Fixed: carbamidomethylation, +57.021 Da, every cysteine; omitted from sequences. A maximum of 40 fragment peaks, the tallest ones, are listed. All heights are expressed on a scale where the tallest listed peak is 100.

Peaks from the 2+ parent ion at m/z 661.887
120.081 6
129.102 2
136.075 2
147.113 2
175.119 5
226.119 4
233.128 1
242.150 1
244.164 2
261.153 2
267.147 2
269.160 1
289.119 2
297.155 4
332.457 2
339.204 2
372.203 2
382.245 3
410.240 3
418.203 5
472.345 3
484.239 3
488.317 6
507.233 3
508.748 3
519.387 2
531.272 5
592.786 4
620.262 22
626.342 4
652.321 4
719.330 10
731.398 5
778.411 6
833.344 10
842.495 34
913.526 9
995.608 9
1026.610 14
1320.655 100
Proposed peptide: APGALAPASDLVLK
Estimated probability: 90%
Monoisotopic mass: 1321.7606 Da
Bond coverage: 6 of 13
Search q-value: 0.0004
Protein match: Uncharacterized protein (CHLRE_19g751197v5, A0A2K3CNG0)
Species: Chlamydomonas reinhardtii
Stretches of unproven order: A1-G3, P7-D10, L11-L13
Interpreted peaks: {"147.113": "y1 +K", "472.345": "y4 +LVL", "842.495": "y8", "913.526": "y9 +A", "1026.610": "y10 +L", "226.119": "b3 +APG", "297.155": "b4 +A", "410.240": "b5 +L", "129.102": "y1-H2O", "269.160": "a4", "382.245": "a5", "242.150": "int GAL", "339.204": "int PGAL", "484.239": "int PASDL"}

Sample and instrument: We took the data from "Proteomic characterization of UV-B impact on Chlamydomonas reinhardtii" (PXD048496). Sample from Chlamydomonas reinhardtii. Peptides were generated by digestion with trypsin. Acquired on Q Exactive HF.